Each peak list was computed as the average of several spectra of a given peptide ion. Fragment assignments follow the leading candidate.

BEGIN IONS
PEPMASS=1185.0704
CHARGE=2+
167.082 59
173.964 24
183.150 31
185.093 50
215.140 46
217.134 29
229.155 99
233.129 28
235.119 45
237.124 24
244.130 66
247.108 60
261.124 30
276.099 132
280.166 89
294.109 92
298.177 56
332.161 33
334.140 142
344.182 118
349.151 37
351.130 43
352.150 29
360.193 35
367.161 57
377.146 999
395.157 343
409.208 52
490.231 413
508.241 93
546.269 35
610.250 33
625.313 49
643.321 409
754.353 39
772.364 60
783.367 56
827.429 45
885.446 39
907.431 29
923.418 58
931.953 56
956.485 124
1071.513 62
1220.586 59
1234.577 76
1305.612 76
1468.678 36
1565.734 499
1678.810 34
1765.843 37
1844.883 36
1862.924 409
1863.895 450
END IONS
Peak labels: [(244.130, "y2-H2O"), (280.166, "int(LPS-H2O)"), (298.177, "int(LPS)"), (332.161, "int(PYA)"), (409.208, "y3"), (546.269, "y4"), (610.250, "int(PYAYD)"), (625.313, "y5-H2O"), (643.321, "y5"), (754.353, "y6-H2O"), (772.364, "y6"), (783.367, "y13++"), (885.446, "y7"), (931.953, "y16++"), (956.485, "y8"), (1071.513, "y9"), (1234.577, "y10"), (1305.612, "y11"), (1468.678, "y12"), (1565.734, "y13"), (1678.810, "y14"), (1765.843, "y15"), (1844.883, "y16-H2O")]
Top hit: (+42.01)-SYTLPSLPYAYDALEPHFDK (confidence 0.99)
Modified residues: acetylation on the N-terminus | Explained intensity: 33% | Protein: Superoxide dismutase [Mn] (sodA, P00448) | Location: 2-21 | Stretches of unproven order: S1-L4, F18-K20

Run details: Species of origin: Escherichia coli. Fragmented by HCD.